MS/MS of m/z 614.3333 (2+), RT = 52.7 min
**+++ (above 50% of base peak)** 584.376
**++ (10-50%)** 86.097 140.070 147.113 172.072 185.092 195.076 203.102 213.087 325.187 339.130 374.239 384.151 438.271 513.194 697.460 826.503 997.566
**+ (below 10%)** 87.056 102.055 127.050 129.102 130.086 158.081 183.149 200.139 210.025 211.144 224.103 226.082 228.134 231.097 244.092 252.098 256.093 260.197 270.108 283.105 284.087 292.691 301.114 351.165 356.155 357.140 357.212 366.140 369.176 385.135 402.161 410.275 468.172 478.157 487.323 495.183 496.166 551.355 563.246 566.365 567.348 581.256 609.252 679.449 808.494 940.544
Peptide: ETGNELPINLK
Confidence: 99%
Modified residues: none
Elemental formula: C53H90N14O19
Calculated monoisotopic mass: 1226.6507 Da
Mass error: +1.1 ppm
Share of listed intensity explained: 74%
Bonds covered: 9 of 10
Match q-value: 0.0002
Organism: Porites lobata
Residues whose order the peaks leave open: E1-T2
Ion assignments: 86.097 Imm-L/I, 87.056 Imm-N, 102.055 a1, 129.102 y1-H2O, 130.086 y1-NH3, 147.113 y1, 172.072 internal GN, 183.149 internal LP-CO, 200.139 internal IN-CO, 203.102 a2, 211.144 internal LP, 213.087 b2-H2O, 226.082 internal NE-H2O, 228.134 internal IN, 231.097 b2, 244.092 internal NE, 260.197 y2, 270.108 b3-H2O, 283.105 internal GNE-H2O, 292.691 y5^2, 301.114 internal GNE, 325.187 internal PIN, 357.212 y3-NH3, 374.239 y3, 384.151 b4-H2O, 385.135 b4-NH3, 402.161 b4, 438.271 internal LPIN, 487.323 y4, 513.194 b5-H2O, 567.348 y5-NH3, 584.376 y5, 697.460 y6, 808.494 y7-H2O, 826.503 y7, 940.544 y8, 997.566 y9

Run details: Species sampled: Porites lobata. Recorded for this sample: material: coral fragment; extract: host S9 post-mitochondrial protein fraction, tryptic digest. Proteins were subjected to digestion with trypsin. Peptides were fragmented with HCD and the spectra were recorded on Q Exactive.